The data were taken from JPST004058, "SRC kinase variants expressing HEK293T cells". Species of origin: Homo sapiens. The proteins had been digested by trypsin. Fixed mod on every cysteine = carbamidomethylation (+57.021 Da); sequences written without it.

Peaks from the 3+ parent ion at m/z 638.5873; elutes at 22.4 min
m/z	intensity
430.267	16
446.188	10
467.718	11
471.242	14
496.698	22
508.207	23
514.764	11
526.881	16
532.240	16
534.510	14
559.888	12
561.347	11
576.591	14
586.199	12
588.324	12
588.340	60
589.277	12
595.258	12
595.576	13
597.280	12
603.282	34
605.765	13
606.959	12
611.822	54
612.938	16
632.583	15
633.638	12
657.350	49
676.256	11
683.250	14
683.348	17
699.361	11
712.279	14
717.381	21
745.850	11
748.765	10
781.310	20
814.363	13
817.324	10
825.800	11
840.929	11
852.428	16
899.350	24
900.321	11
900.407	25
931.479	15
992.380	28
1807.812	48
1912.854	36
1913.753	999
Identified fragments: {"657.350": "y4", "508.207": "y6 2+", "526.881": "y10 3+", "899.350": "b7", "781.310": "y10-NH3 2+", "632.583": "parent-H2O 3+", "1913.753": "parent"}
ID: GYDRYEDY[Phospho]DYRYR
ID confidence: 0.55
Other possibilities: something unlisted, 0.45
Neutral mass: 1912.740 Da